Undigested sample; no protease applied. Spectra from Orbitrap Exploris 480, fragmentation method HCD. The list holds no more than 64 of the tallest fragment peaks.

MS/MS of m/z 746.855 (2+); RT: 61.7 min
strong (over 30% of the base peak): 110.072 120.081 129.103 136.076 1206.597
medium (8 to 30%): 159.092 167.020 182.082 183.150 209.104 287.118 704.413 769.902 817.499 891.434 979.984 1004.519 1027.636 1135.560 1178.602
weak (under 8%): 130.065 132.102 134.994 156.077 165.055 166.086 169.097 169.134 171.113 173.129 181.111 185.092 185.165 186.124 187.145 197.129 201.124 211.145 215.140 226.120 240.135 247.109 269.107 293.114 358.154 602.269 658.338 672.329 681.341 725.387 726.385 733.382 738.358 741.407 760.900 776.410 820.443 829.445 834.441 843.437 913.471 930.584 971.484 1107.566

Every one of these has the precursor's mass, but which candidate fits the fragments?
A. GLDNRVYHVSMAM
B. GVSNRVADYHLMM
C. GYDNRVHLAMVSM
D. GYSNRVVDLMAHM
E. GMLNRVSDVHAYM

(D)
Per candidate, the matched b and y ions number 2 for A, 2 for B, 1 for C, 8 for D and 1 for E.

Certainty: near certain
Interpreted peaks:
110.072	immonium H
136.076	immonium Y
269.107	y2-H2O
287.118	y2
358.154	y3
672.329	b12 2+
776.410	b7
891.434	b8
1004.519	b9
1107.566	a10
1135.560	b10
1178.602	a11
1206.597	b11